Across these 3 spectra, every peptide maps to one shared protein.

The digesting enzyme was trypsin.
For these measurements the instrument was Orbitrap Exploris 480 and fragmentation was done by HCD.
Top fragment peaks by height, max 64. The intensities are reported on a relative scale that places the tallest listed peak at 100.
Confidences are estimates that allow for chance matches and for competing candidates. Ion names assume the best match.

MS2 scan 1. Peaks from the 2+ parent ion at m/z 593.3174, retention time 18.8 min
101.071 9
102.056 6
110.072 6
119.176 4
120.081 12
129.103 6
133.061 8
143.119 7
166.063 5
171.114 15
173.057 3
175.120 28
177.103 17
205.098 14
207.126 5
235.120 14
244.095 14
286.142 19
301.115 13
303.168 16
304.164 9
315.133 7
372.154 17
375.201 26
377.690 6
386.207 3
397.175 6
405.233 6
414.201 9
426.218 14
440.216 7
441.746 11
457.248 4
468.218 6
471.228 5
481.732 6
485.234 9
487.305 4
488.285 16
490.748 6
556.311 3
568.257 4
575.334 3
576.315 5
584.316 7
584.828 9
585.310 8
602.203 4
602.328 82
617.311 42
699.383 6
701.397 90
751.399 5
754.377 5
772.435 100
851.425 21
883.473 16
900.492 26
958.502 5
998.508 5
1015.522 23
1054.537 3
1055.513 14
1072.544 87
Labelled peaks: y1 at 175.12 | y2 at 304.16 | y3 at 375.20 | y4 at 488.29 | y5 at 602.33 | y6 at 701.40 | y7 at 772.44 | y8 at 900.49 | y9 at 1015.52 | y10 at 1072.54 | b2 at 171.11 | b3 at 286.14 | b4 at 414.20 | b5 at 485.23 | y8-NH3 at 883.47 | y8-H2O²⁺ at 441.75 | y10-H2O at 1054.54 | y10-NH3 at 1055.51 | b4-NH3 at 397.18 | a2 at 143.12 | a4 at 386.21 | precursor-H2O²⁺ at 584.32 | GD internal at 173.06 | DQ internal at 244.10 | GDQ internal at 301.12 | DQA internal at 315.13 | GDQA internal at 372.15 | Q immonium at 101.07 | E immonium at 102.06
Best candidate: IGDQAVNIAER
Estimated confidence: 99%

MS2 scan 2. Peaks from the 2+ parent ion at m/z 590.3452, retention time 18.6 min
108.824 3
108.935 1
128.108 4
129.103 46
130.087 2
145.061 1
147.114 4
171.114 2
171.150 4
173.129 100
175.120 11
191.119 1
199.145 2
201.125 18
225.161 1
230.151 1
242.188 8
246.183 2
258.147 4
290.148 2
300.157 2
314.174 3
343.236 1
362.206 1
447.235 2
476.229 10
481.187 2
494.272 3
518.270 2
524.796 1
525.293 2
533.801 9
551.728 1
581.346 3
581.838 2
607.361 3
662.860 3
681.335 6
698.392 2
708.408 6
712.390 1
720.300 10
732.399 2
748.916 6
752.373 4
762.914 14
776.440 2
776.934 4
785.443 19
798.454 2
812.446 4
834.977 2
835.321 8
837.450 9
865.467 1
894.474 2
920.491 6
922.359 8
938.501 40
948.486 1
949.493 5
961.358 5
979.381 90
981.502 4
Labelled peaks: y1 at 175.12 | y4 at 494.27 | y5 at 607.36 | y6 at 708.41 | y7 at 837.45 | y8 at 938.50 | y9²⁺ at 533.80 | b2 at 242.19 | b3 at 343.24 | y8-H2O at 920.49 | y9-H2O²⁺ at 524.80 | y9-NH3²⁺ at 525.29 | b2-NH3 at 225.16
Best candidate: LKTETLTAFR
Estimated confidence: 99%
Another precursor seems to contribute: SIGSDEDWDR (2+), giving b2 at 201.13 | b3 at 258.15 | y2 at 290.15 | y3 at 476.23 | y5 at 720.30 | y6 at 835.32 | y7 at 922.36 | y8 at 979.38

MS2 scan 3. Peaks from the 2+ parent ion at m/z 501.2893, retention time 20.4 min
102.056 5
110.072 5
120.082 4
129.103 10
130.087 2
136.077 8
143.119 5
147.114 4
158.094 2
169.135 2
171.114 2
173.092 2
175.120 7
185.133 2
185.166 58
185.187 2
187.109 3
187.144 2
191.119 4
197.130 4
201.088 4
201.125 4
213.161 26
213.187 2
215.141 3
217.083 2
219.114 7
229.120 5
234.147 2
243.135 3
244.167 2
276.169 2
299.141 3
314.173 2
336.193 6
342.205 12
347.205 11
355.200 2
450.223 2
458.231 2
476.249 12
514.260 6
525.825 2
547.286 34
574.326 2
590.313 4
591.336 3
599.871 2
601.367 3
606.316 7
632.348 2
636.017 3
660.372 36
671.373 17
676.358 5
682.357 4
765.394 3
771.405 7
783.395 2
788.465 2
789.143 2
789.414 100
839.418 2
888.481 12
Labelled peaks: y1 at 175.12 | y2 at 276.17 | y3 at 347.21 | y4 at 476.25 | y5 at 547.29 | y6 at 660.37 | y7 at 789.41 | y8 at 888.48 | b2 at 213.16 | b3 at 342.21 | y1-NH3 at 158.09 | y7-H2O at 771.41 | a2 at 185.17 | AT internal at 173.09 | AE internal at 201.09 | VE-CO internal at 201.13 | EL-CO internal at 215.14 | VE internal at 229.12 | EL internal at 243.14 | ELA internal at 314.17 | E immonium at 102.06
Best candidate: LVELAEATR
Estimated confidence: 99%

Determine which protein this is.
Phosphate-specific transport system accessory protein PhoU (phoU, A0A4P6I4R3, Solidesulfovibrio carbinolicus).

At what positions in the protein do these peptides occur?
LKTETLTAFR (12-21), IGDQAVNIAER (93-103), LVELAEATR (119-127).

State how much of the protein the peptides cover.
That is 30 of 218 residues, so 14%.